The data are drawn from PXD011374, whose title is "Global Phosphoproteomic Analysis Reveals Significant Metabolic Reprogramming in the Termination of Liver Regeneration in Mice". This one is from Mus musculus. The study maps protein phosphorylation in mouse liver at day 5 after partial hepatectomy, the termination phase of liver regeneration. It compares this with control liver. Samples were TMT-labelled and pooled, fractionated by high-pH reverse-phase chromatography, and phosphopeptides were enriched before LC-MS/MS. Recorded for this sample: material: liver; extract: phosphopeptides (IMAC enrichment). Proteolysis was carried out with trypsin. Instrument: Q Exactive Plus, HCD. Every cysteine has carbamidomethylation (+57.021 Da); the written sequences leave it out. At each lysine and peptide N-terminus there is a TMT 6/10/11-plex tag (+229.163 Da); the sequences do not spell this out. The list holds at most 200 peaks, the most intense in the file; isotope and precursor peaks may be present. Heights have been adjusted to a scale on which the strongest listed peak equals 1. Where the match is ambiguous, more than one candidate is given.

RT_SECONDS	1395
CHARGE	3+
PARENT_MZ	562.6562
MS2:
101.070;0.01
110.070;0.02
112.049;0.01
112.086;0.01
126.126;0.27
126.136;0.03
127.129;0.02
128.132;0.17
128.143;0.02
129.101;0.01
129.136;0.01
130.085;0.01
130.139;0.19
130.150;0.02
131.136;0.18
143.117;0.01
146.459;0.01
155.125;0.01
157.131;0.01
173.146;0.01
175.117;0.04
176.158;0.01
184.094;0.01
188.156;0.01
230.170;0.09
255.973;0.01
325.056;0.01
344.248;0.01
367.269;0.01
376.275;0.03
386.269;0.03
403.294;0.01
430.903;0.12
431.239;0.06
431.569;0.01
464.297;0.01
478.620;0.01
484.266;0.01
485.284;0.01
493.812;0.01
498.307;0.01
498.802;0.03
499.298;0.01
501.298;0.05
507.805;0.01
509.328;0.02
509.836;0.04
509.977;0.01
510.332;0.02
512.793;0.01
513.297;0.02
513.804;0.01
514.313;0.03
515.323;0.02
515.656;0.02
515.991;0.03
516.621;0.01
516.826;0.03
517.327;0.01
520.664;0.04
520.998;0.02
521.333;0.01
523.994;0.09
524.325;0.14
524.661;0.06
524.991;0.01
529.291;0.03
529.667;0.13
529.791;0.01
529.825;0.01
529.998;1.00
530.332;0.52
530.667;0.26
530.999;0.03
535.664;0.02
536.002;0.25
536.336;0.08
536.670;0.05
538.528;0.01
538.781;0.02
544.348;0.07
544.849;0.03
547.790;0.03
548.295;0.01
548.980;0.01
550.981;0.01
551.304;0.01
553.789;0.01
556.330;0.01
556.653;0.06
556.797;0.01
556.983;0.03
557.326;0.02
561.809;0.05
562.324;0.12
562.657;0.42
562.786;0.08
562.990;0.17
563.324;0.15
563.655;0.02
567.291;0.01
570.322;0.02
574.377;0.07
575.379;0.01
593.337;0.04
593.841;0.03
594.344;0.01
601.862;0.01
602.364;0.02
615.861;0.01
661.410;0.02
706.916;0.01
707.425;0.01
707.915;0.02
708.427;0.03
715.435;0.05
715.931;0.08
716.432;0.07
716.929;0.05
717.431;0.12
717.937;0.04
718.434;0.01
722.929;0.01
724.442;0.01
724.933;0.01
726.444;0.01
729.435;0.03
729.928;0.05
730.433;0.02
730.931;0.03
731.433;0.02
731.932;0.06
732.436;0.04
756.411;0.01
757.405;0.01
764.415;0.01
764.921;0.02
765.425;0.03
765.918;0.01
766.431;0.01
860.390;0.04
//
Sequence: RDS[Phospho]KSPTK (prob. 0.98)
Elemental formula: C61[13C]12H128N16[15N]3O23P
Theoretical neutral mass: 1684.9482 Da
Cleavages seen: 6 of 7
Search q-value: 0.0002
Precursor neutral mass: 1684.947 Da
Order taken from the database: P6-T7
Fragment annotation: prec-H3PO4+++ (529.998) | prec-H3PO4+++ M+1 (530.332) | prec+++ (562.657) | reporter ion (126.126) | prec-H3PO4+++ M+2 (530.667) | reporter ion (130.139) | reporter ion (131.136) | prec+++ M+1 (562.990) | reporter ion (128.132) | prec+++ M+2 (563.324) | cleaved tag (230.170) | y6-H3PO4++ (544.348) | y3 (574.377) | prec-H2O+++ (556.653) | b2 (501.298) | y6++ (593.337) | y5++ (509.836) | prec-H3PO4+++ M+3 (530.999) | b1 (386.269) | reporter ion (126.136) | y6-H3PO4++ M+1 (544.849) | prec-H2O+++ M+1 (556.983) | b5-H2O++ (547.790) | y1 (376.275) | y6++ M+1 (593.841) | reporter ion (127.129) | y4 (661.410) | b3-H3PO4 (570.322) | prec+++ M+3 (563.655) | reporter ion (128.143) | b5-H3PO4++ (507.805) | b5-H2O++ M+1 (548.295) | y7-H3PO4++ (601.862) | b4-H3PO4++ (464.297) | b6-H3PO4++ (556.330) | reporter ion (129.136) | b5++ (556.797) | b2-NH3 (484.266) | y6++ M+2 (594.344) | y3 M+1 (575.379) | imm(R-NH3) (112.086)